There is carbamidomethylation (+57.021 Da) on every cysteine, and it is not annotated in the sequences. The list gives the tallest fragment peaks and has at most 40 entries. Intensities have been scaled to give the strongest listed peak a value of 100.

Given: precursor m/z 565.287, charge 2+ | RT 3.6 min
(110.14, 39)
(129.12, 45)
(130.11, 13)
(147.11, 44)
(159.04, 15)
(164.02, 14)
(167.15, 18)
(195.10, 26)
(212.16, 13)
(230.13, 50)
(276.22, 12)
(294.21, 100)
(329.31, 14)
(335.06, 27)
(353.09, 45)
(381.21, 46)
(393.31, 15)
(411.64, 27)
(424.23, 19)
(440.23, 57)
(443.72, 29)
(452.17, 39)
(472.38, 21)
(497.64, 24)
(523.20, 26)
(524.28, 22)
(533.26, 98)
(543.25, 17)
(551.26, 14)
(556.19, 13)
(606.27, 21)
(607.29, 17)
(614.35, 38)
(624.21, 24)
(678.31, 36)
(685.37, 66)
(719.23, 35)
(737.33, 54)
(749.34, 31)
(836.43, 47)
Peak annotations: 147.11 is y1 +K | 294.21 is y2 +M[+15.9949] | 393.31 is y3 +V | 607.29 is y5 +TL | 678.31 is y6 +A | 749.34 is y7 +A | 443.72 is y8++ +H | 472.38 is y9++ +G | 381.21 is b4 | 452.17 is b5 +A | 523.20 is b6 +A | 624.21 is b7 +T | 737.33 is b8 +L | 836.43 is b9 +V | 129.12 is y1-H2O | 606.27 is b7-H2O | 159.04 is a2 | 353.09 is a4 | 556.19 is parent-H2O++ | 110.14 is imm H
Peptide candidates:
1) ADGHAATLVM[+15.9949]K - 0.99
Modified residues: oxidation on M10
Chemical formula: C47H80N14O16S
Calculated monoisotopic mass: 1128.5597 Da
Cleavages seen: 9 of 10
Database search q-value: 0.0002

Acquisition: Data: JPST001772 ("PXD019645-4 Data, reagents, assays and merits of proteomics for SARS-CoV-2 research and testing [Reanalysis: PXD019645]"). Protease used: trypsin. Mass spectrometer: Orbitrap Fusion Lumos. MS2 resolution: low (0.5 m/z tolerance).